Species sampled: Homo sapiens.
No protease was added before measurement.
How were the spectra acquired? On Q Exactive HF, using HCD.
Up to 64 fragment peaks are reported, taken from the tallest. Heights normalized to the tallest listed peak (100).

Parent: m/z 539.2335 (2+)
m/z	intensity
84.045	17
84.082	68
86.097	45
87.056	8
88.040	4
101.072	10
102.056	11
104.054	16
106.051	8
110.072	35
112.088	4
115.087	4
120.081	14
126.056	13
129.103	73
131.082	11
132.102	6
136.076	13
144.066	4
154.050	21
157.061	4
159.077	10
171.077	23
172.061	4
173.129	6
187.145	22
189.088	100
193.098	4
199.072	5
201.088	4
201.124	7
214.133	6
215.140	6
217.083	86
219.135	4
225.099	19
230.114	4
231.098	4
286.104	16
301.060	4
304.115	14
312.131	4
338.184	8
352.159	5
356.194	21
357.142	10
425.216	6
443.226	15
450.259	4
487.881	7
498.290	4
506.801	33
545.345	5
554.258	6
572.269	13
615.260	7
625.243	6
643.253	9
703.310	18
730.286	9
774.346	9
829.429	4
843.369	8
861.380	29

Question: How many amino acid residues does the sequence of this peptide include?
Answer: It has 10 residues.

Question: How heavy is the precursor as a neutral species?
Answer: That works out to 1076.452 Da: (m/z − 1.00728) × 2.

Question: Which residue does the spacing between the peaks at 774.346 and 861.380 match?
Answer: The observed gap, 87.034, agrees with the residue mass of serine (S), 87.032.

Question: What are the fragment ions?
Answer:
mz,ion
132.102,y1
219.135,y2
356.194,y3
443.226,y4
572.269,y5
703.310,y6
352.159,y6++
774.346,y7
861.380,y8
217.083,b2
304.115,b3
201.124,y2-H2O
338.184,y3-H2O
425.216,y4-H2O
554.258,y5-H2O
843.369,y8-H2O
199.072,b2-H2O
286.104,b3-H2O
357.142,b4-H2O
189.088,a2
131.082,internal-SA-CO
159.077,internal-SA
225.099,internal-SH
312.131,internal-SHS
84.045,Imm-E-H2O
86.097,Imm-L/I
102.056,Imm-E
104.054,Imm-M
110.072,Imm-H

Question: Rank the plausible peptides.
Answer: SESAMESHSL
Match probability: 99%
Competing matches: nothing close

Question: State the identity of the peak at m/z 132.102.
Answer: Peak at m/z 132.102, assigned y1: the last residue (L), charge 1+.

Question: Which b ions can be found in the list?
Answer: b2 and b3.